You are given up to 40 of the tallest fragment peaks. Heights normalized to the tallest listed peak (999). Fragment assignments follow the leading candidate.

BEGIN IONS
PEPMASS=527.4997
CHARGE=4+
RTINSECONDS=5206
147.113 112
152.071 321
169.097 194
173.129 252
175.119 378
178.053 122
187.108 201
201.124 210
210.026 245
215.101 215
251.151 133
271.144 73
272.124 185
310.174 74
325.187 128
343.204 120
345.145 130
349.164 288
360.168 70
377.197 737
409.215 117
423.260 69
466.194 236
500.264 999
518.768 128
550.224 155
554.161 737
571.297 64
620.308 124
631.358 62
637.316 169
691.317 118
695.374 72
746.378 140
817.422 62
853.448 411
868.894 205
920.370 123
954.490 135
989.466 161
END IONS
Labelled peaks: y1+ = 147.113, y2+ = 310.174, y3+ = 423.260, y5+ = 631.358, y6+ = 746.378, y7+ = 817.422, y7++ = 409.215, y9+ = 989.466, y15++ = 868.894, b2+ = 215.101, b3+ = 272.124, a2+ = 187.108
Potential peptides:
- VDGVYDRDPTGDADAHLYK (0.99)
Modified residues: none; Formula: C91H135N25O33; Calculated monoisotopic mass: 2105.9654 Da; Precursor error: +2.0 ppm; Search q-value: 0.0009; Observed mass: 2105.970 Da; Order not fixed by the main ion series: V1-D2, Y5-T10, G11-D12, A15-H16

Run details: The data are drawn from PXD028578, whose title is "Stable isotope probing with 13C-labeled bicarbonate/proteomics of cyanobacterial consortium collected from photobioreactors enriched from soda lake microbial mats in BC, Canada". This one is from Phormidium sp. OSCR. Conditions of this sample: material: cell pellet; treatment: 13C-bicarbonate (2% 13C); setting: stirred photobioreactor, 16:8 h light:dark. The proteins had been digested by trypsin. Data were collected with HCD fragmentation on Q Exactive.